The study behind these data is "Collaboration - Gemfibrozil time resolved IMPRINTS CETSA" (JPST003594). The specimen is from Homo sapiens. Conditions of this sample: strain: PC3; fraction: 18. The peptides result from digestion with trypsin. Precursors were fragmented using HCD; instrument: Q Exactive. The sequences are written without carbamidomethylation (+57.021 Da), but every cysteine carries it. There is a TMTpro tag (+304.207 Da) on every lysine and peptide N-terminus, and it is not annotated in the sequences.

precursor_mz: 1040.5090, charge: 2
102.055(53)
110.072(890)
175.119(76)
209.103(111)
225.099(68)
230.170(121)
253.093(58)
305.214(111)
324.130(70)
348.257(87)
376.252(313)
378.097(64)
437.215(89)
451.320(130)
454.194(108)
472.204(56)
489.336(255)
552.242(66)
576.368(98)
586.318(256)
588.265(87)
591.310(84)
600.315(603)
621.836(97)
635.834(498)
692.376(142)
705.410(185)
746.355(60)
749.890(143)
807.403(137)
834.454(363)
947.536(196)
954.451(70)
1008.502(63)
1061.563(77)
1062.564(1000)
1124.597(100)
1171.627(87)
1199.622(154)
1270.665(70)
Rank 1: AISEELDHALN[Deamidated]DM[Oxidation]TSI (prob. 0.99)
Molecular formula: C81[13C]7H143N19[15N]2O34S
Mass error: +1.5 ppm
Backbone bonds with an ion: 12 of 15
Order not shown by the fragments: M13-I16
Labelled peaks: 1062.564 -> b7, 110.072 -> imm. H, 600.315 -> b8++, 635.834 -> b9++, 834.454 -> b5, 376.252 -> b1, 489.336 -> b2, 947.536 -> b6, 705.410 -> b4, 1199.622 -> b8, 749.890 -> b11++, 692.376 -> b10++, 807.403 -> b12++, 209.103 -> int(HA), 305.214 -> intact tag, 576.368 -> b3, 437.215 -> int(LDHA), 1171.627 -> a8, 348.257 -> a1, 591.310 -> b8-H2O++, 954.451 -> y9-CH4SO, 1270.665 -> b9, 324.130 -> int(DHA), 225.099 -> int(DH-CO), 378.097 -> int(N[Deamidated]DM[Oxidation]), 1008.502 -> precursor-CH4SO++, 746.355 -> y7-CH4SO, 253.093 -> int(DH), 102.055 -> imm. E